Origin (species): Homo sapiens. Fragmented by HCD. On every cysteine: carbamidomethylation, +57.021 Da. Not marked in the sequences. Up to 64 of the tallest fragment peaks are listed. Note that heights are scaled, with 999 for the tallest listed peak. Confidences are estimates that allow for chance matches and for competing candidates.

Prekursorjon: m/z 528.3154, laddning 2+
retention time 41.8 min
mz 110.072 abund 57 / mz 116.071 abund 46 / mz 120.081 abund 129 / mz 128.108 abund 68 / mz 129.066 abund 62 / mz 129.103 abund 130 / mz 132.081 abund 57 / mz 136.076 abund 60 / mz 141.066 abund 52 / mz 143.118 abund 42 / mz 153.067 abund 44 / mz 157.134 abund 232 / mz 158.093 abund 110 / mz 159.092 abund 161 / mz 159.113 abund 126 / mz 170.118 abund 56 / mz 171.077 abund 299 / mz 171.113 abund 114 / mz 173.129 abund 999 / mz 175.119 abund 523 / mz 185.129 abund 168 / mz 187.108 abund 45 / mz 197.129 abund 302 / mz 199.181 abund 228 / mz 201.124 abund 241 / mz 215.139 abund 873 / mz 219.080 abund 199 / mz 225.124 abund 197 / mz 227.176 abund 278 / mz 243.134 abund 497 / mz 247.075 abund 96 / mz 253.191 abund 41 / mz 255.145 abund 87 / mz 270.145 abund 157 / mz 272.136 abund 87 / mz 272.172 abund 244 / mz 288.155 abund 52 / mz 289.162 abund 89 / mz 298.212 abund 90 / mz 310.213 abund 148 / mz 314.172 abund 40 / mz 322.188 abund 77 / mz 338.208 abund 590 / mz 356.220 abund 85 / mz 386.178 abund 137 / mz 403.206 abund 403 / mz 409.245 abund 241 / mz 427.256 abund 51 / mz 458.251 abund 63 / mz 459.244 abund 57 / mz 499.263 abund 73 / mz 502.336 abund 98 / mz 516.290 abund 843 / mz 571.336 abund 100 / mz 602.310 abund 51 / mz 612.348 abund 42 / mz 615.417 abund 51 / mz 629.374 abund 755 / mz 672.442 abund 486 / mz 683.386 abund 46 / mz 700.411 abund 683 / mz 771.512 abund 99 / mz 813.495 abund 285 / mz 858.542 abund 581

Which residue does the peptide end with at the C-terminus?
Residue: arginine (R).

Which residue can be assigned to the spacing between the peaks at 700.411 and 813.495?
Subtraction gives 113.084, which matches the residue mass of leucine or isoleucine (L/I) (113.084).

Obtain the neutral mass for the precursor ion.
First m/z − 1.00728, then × 2: 1054.616 Da.

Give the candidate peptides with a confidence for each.
ELLALLNNR, 99%

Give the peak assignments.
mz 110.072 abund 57 none / mz 116.071 abund 46 none / mz 120.081 abund 129 none / mz 128.108 abund 68 none / mz 129.066 abund 62 none / mz 129.103 abund 130 none / mz 132.081 abund 57 none / mz 136.076 abund 60 none / mz 141.066 abund 52 none / mz 143.118 abund 42 none / mz 153.067 abund 44 none / mz 157.134 abund 232 internal LA-CO / mz 158.093 abund 110 y(1)-NH3 / mz 159.092 abund 161 none / mz 159.113 abund 126 none / mz 170.118 abund 56 none / mz 171.077 abund 299 none / mz 171.113 abund 114 none / mz 173.129 abund 999 none / mz 175.119 abund 523 y(1) / mz 185.129 abund 168 internal LA / mz 187.108 abund 45 none / mz 197.129 abund 302 none / mz 199.181 abund 228 internal LL-CO / mz 201.124 abund 241 none / mz 215.139 abund 873 a(2) / mz 219.080 abund 199 none / mz 225.124 abund 197 b(2)-H2O / mz 227.176 abund 278 internal LL / mz 243.134 abund 497 b(2) / mz 247.075 abund 96 none / mz 253.191 abund 41 none / mz 255.145 abund 87 none / mz 270.145 abund 157 none / mz 272.136 abund 87 y(2)-NH3 / mz 272.172 abund 244 none / mz 288.155 abund 52 none / mz 289.162 abund 89 y(2) / mz 298.212 abund 90 internal LLA / mz 310.213 abund 148 none / mz 314.172 abund 40 none / mz 322.188 abund 77 none / mz 338.208 abund 590 b(3)-H2O / mz 356.220 abund 85 b(3) / mz 386.178 abund 137 y(3)-NH3 / mz 403.206 abund 403 y(3) / mz 409.245 abund 241 b(4)-H2O / mz 427.256 abund 51 b(4) / mz 458.251 abund 63 none / mz 459.244 abund 57 none / mz 499.263 abund 73 y(4)-NH3 / mz 502.336 abund 98 none / mz 516.290 abund 843 y(4) / mz 571.336 abund 100 none / mz 602.310 abund 51 none / mz 612.348 abund 42 y(5)-NH3 / mz 615.417 abund 51 none / mz 629.374 abund 755 y(5) / mz 672.442 abund 486 none / mz 683.386 abund 46 y(6)-NH3 / mz 700.411 abund 683 y(6) / mz 771.512 abund 99 none / mz 813.495 abund 285 y(7) / mz 858.542 abund 581 none

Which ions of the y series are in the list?
y1, y2, y3, y4, y5, y6 and y7.